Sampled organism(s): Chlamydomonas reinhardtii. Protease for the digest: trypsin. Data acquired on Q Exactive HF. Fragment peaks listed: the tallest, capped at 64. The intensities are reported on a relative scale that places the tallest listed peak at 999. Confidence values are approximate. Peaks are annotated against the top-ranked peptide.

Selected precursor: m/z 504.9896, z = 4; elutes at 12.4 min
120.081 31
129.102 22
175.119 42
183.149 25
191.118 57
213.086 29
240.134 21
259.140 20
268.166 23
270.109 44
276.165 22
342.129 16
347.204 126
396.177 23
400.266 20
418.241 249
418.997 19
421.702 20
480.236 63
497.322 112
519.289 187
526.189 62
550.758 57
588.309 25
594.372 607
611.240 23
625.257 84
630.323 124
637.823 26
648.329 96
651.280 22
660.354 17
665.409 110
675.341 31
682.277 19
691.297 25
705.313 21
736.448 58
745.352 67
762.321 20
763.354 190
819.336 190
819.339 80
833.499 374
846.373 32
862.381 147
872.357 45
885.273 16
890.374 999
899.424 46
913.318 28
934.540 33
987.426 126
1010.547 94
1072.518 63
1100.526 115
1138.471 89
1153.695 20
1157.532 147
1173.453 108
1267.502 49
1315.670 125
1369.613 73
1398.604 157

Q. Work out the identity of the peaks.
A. 175.119 y1+; 276.165 y2+; 347.204 y3+; 418.241 y4+; 519.289 y5+; 648.329 y6+; 763.354 y7+; 526.189 b5+; 625.257 b6+; 762.321 b7+; 819.339 b8+; 890.374 b9+; 987.426 b10+; 550.758 b11++; 1157.532 b12+; 1369.613 b14+; 259.140 y2-NH3+; 630.323 y6-H2O+; 745.352 y7-H2O+; 421.702 y8-H2O++; 899.424 y9-H2O+; 872.357 b9-H2O+; 862.381 b18-H2O++; 213.086 int PD; 268.166 int PLG; 270.109 int GPD; 342.129 int PDE

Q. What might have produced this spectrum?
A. ADSHDVHGAPLGPDETAATR 99%
Looks chimeric with: AFQDDTPAAPPPKR (3+, m/z 504.26): 400.266 y3+; 497.322 y4+; 594.372 y5+; 665.409 y6+; 736.448 y7+; 833.499 y8+; 934.540 y9+